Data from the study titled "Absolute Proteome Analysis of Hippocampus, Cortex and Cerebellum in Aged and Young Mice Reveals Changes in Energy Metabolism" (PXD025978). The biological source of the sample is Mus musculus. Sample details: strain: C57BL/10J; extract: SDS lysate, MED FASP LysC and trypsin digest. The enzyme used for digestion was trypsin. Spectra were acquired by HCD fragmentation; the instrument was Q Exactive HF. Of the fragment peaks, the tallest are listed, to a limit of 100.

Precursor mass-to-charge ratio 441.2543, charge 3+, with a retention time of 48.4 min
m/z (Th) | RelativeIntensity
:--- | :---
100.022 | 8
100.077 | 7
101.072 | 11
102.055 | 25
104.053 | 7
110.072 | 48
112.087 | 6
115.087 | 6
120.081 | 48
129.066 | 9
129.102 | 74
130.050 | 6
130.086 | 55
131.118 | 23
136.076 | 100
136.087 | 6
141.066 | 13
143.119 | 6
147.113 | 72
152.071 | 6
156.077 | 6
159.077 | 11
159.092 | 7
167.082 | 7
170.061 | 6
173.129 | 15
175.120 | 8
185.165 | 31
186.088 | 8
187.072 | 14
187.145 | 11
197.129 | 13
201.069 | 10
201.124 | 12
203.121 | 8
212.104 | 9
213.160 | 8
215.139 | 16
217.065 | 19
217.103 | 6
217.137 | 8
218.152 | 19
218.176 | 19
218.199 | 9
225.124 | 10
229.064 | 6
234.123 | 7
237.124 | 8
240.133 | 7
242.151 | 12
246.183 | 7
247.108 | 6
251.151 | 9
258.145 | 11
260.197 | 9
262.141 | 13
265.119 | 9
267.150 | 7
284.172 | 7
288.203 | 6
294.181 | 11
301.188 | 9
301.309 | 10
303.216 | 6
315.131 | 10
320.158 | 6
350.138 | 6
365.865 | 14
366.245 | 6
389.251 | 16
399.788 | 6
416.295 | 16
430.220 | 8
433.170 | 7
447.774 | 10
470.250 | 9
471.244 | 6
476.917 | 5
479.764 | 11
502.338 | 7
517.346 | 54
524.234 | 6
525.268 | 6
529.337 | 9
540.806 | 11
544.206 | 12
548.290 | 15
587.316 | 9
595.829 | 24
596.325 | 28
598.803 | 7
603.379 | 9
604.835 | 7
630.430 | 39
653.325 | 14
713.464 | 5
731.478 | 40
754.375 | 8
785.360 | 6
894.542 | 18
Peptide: IQGEYTLTLRK
ID confidence: firm, 99%
Molecular formula: C59H100N16O18; Error: +0.7 ppm; Source protein: Phosphatidylinositol 3-kinase regulatory subunit beta (Pik3r2, O08908); Protein positions: 355-365
Fragment assignments: 101.07: imm(Q), 102.06: imm(E), 112.09: imm(R-17), 129.10: y1-18, 130.09: y1-17, 136.08: imm(Y), 147.11: y1, 225.12: b2-17, 242.15: b2, 303.22: y2, 315.13: internal-QGE, 350.14: internal-GEY, 366.25: y6^2, 416.30: y3, 447.77: y7^2, 517.35: y4, 540.81: y9^2, 595.83: y10-18^2, 596.33: y10-17^2, 604.84: y10^2, 630.43: y5, 713.46: y6-18, 731.48: y6, 894.54: y7